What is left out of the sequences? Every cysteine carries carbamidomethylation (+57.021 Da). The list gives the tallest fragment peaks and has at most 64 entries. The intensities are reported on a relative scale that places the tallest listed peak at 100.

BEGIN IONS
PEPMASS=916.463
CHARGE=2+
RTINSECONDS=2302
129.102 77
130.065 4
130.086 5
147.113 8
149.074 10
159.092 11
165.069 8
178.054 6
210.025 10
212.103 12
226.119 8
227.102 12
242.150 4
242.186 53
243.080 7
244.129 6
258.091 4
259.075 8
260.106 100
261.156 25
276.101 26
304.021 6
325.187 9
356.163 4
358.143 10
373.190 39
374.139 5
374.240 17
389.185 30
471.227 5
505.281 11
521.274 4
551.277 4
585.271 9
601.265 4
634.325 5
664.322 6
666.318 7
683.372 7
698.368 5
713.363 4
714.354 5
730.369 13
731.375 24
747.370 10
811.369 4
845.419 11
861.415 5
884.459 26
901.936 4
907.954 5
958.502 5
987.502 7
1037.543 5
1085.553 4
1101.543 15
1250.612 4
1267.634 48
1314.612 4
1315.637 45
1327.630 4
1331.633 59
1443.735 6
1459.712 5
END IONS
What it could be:
1. MQLKPM[+15.9949]EINPEMLNK	99%
Chemical formula: C78H134N20O24S3 | Intensity explained: 75% | Backbone bonds with an ion: 11 of 14 | Protein match: Ubiquitin carboxyl-terminal hydrolase isozyme L1 (UCHL1, P09936) | Precursor neutral mass: 1830.911 Da
Matched peaks: 129.10 -> y1-H2O, 130.09 -> y1-NH3, 147.11 -> y1, 212.10 -> internal-NP, 227.10 -> internal-PE, 242.15 -> internal-QL, 242.19 -> internal-LK, 243.08 -> b2-NH3, 244.13 -> y2-NH3, 260.11 -> b2, 261.16 -> y2, 325.19 -> internal-INP, 356.16 -> b3-NH3, 358.14 -> internal-PEM, 373.19 -> b3, 374.14 -> internal-PM[+15.9949]E, 374.24 -> y3, 471.23 -> internal-PEML, 505.28 -> y4, 551.28 -> b9^2, 585.27 -> internal-PEMLN, 601.27 -> internal-PM[+15.9949]EIN, 634.33 -> y5, 664.32 -> b11^2, 666.32 -> y11^2, 698.37 -> y12-CH4SO^2, 713.36 -> y6-H2O, 714.35 -> y6-NH3, 730.37 -> y12^2, 731.38 -> y6, 845.42 -> y7, 884.46 -> parent-CH4SO^2, 907.95 -> parent-NH3^2, 958.50 -> y8, 987.50 -> b8, 1037.54 -> b9-CH4SO, 1101.54 -> b9, 1267.63 -> y11-CH4SO, 1314.61 -> y11-NH3, 1327.63 -> b11, 1331.63 -> y11

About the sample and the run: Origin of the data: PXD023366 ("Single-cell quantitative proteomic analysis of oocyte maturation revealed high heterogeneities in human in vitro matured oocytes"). Sample origin: Homo sapiens. Single-cell label-free proteomics compared human oocytes at the germinal vesicle (immature) stage with metaphase II oocytes matured in vitro or in vivo, to describe protein changes during maturation and heterogeneity of in vitro matured oocytes. Several oocytes were often taken from the same donor. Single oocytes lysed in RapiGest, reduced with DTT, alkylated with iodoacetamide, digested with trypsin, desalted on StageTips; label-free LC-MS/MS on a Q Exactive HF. Conditions of this sample: material: oocyte (single cell); time: metaphase II; treatment: in vivo maturation. Digestion was done with trypsin. MS/MS on Q Exactive HF, fragmentation by HCD.